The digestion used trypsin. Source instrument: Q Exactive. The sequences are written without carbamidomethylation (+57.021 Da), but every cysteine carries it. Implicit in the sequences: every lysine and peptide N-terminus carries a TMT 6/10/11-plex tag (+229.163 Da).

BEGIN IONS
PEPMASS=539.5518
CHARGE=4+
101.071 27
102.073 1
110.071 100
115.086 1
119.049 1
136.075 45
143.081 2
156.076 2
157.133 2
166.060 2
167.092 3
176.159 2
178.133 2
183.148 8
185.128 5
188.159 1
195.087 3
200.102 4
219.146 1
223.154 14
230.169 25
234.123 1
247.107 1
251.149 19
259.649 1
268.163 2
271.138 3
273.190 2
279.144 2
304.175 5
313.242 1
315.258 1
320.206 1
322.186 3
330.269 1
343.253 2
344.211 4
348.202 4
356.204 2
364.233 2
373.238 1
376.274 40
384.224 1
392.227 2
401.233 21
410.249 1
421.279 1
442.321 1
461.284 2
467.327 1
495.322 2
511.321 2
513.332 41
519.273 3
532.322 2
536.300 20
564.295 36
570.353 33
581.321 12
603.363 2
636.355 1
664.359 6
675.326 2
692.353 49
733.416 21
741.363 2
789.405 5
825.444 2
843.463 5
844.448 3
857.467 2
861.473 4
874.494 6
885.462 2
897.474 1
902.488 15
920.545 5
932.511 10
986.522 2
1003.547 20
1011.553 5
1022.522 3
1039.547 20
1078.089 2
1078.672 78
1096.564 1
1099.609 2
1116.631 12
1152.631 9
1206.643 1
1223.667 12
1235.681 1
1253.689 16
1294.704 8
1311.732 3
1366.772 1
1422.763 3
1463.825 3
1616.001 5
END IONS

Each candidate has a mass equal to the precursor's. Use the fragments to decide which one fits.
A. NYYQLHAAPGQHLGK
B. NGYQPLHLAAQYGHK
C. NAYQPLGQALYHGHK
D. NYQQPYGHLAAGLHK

B
A count of matched b and y ions gives 2 for A, 22 for B, 4 for C and 3 for D.

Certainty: almost certain
Annotated peaks: 110.071 (H immonium); 692.353 (b4); 136.075 (Y immonium); 513.332 (y2); 376.274 (y1); 564.295 (b3); 570.353 (y3); 101.071 (Q immonium); 230.169 (intact tag); 401.233 (b2); 733.416 (y4); 536.300 (a3); 1039.547 (b7); 1003.547 (y7); 251.149 (internal LH); 1253.689 (y9); 902.488 (b6); 223.154 (internal LH-CO); 1116.631 (y8); 1223.667 (b9); 932.511 (y6); 1152.631 (b8); 1294.704 (b10); 664.359 (a4); 874.494 (a6); 1011.553 (a7); 789.405 (b5); 185.128 (internal LA); 348.202 (internal PLH); 861.473 (y5); 200.102 (internal AQ); 344.211 (b1); 271.138 (internal AAQ); 167.092 (internal GH-CO); 1463.825 (y11); 322.186 (internal HLA); 195.087 (internal GH); 1422.763 (b11); 1022.522 (b7-NH3); 844.448 (y5-NH3); 885.462 (b6-NH3); 986.522 (y7-NH3); 675.326 (b4-NH3); 157.133 (internal LA-CO); 532.322 (internal PLHLA); 1078.089 (p++); 143.081 (internal AA); 461.284 (internal PLHL); 1099.609 (y8-NH3); 495.322 (y2-H2O); 364.233 (internal LHL); 603.363 (internal PLHLAA); 1366.772 (y10); 1206.643 (b9-NH3); 384.224 (internal LAAQ); 102.073 (Q immonium iso1); 373.238 (a2); 115.086 (internal AA-CO)